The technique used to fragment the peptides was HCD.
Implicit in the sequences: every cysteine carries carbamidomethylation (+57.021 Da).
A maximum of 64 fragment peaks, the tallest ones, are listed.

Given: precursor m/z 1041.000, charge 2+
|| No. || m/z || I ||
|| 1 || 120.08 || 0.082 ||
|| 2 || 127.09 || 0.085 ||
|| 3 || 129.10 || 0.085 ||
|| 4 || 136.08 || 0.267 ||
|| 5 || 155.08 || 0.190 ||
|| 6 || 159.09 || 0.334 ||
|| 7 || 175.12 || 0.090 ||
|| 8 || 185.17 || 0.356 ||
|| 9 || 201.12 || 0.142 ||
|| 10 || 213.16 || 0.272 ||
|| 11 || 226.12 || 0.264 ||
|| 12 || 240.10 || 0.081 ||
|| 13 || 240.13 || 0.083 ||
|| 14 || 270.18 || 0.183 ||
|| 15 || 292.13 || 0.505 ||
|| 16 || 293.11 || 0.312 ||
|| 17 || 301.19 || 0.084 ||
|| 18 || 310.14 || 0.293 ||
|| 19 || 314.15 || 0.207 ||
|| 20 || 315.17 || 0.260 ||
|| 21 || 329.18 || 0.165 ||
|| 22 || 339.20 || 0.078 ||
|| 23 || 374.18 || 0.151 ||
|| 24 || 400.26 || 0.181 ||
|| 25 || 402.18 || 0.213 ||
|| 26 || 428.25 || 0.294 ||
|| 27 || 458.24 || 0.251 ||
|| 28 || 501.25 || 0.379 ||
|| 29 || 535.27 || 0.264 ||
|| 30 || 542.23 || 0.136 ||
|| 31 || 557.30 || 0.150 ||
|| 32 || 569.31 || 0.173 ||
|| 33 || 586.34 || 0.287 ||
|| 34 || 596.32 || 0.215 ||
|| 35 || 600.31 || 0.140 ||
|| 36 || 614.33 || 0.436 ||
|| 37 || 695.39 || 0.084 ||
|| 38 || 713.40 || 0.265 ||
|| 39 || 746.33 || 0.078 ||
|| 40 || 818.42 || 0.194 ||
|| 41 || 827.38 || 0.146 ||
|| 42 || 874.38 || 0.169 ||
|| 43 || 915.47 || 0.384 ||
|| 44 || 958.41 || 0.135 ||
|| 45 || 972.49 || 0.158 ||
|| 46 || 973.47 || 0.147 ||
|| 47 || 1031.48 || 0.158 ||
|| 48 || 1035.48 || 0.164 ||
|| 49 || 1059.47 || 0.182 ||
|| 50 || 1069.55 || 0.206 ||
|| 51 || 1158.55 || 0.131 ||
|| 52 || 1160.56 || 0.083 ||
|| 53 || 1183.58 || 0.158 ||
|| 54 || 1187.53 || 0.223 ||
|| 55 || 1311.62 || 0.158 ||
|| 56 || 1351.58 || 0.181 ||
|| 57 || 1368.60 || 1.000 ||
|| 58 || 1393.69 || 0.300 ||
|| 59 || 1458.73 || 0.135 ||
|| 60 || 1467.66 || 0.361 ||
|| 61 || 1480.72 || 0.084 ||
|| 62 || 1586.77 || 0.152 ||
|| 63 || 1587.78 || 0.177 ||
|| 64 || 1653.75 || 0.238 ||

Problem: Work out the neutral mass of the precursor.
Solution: The value is 2079.985 Da, the product of (m/z − 1.00728) and 2.

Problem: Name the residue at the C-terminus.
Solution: Tyrosine, written Y.

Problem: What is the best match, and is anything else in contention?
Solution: VLSGAWVGFEHAGFQGQQY (99%)

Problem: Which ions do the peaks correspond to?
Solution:
| m/z | ion |
|---|---|
| 120.08 | imm F |
| 136.08 | imm Y |
| 159.09 | imm W |
| 185.17 | a2 |
| 201.12 | int LS |
| 213.16 | b2 |
| 292.13 | y2-H2O |
| 293.11 | y2-NH3 |
| 310.14 | y2 |
| 314.15 | int QGQ |
| 329.18 | int LSGA |
| 339.20 | b4-H2O |
| 400.26 | a5 |
| 402.18 | int SGAW |
| 428.25 | b5 |
| 596.32 | b6-H2O |
| 614.33 | b6 |
| 695.39 | b7-H2O |
| 713.40 | b7 |
| 827.38 | y7 |
| 1035.48 | y9 |
| 1183.58 | b11 |
| 1351.58 | y12-NH3 |
| 1368.60 | y12 |
| 1458.73 | b14 |
| 1467.66 | y13 |
| 1586.77 | b15 |
| 1587.78 | b15 isotope |
| 1653.75 | y14 |

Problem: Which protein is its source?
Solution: Beta-crystallin A4 (CRYBA4, P53673), residues 49 to 67.

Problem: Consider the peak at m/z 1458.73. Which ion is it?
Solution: The peak at m/z 1458.73 is b14: the first 14 residues (VLSGAWVGFEHAGF), charge 1+.

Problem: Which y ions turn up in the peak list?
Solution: y2, y7, y9, y12, y13 and y14.